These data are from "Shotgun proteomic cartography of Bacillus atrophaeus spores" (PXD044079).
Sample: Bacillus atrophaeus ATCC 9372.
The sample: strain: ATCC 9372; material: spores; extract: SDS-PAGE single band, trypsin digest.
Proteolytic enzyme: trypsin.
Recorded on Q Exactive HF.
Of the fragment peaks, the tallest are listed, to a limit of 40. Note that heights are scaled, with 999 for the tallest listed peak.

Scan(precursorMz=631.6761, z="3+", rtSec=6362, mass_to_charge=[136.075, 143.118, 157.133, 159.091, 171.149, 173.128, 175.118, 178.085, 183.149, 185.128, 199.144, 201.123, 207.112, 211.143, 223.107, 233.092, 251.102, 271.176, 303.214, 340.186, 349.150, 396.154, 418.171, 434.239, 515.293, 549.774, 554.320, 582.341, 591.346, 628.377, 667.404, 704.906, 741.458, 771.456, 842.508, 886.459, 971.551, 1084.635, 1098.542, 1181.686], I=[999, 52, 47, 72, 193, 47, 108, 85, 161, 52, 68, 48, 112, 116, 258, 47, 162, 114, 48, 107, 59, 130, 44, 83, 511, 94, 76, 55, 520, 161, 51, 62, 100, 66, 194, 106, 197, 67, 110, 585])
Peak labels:
175.118  y1 +R
515.293  y4 +PKD
628.377  y5 +I
741.458  y6 +L
842.508  y7 +T
971.551  y8 +E
1084.635  y9 +L
1181.686  y10 +P
591.346  y10++
704.906  y13++ +GGI
251.102  b2 +YS
582.341  y10-H2O++
233.092  b2-H2O
396.154  b3-H2O
223.107  a2
183.149  internal IP-CO
211.143  internal IP
340.186  internal PLE
349.150  internal YAGG
554.320  internal PLETL
667.404  internal PLETLI
136.075  imm Y
Interpretation: YSYAGGIPLETLIPKDR - very high
Chemical formula: C87H137N21O26
Monoisotopic mass: 1892.0044 Da
Error: +1.1 ppm
Share of listed intensity explained: 77%
Bonds covered: 10 of 16
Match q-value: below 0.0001
Taxon: Bacillus atrophaeus
Order taken from the database: Y1-S2, Y3-A4, G5-I7, P14-D16